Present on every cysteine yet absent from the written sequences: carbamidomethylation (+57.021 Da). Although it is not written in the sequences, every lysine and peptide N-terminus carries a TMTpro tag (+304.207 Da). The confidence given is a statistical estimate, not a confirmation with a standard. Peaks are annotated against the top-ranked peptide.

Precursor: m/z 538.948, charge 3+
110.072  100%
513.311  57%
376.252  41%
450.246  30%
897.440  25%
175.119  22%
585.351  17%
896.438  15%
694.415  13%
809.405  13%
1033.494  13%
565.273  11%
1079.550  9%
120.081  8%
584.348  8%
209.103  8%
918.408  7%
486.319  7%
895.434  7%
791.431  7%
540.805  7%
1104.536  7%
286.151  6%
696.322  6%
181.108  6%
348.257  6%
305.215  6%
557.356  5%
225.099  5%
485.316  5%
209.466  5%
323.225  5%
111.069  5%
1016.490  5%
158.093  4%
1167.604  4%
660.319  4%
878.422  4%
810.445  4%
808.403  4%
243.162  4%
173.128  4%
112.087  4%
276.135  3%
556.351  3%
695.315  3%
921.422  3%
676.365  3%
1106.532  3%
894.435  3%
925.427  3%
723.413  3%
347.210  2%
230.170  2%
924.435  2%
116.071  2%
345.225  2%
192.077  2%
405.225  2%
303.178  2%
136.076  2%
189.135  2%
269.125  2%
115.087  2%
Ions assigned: 110.072 Imm-H, 513.311 b2, 376.252 b1, 450.246 y3, 175.119 y1, 565.273 y4, 120.081 Imm-F, 584.348 b3, 209.103 internal-HA, 286.151 y2-17, 181.108 internal-HA-28, 348.257 a1, 305.215 intact tag, 225.099 internal-HS, 485.316 a2, 158.093 y1-17, 112.087 Imm-R-17, 276.135 internal-FQ, 556.351 a3, 894.435 y7, 303.178 y2
Possible identities:
  AHAHSLEDFQR (99%)
Chemical formula: C64[13C]7H108N20[15N]2O21
Cleavages seen: 8 of 10
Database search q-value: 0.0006
Protein match: 3-hydroxyacyl-CoA dehydrogenase type-2 (HSD17B10, A0A9F2KV53)
Residues: 106-116
Organism: Python bivittatus

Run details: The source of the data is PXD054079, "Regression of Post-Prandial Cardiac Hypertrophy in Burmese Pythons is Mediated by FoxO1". Organism of origin: Python bivittatus. Experimental condition: material: heart ventricle tissue; mixed: pooled feeding timepoints (TMT multiplex). Proteins were cut into peptides with trypsin. Instrument = Q Exactive HF-X. Processing: isotope clusters collapsed and converted to charge 1; other peaks left as measured.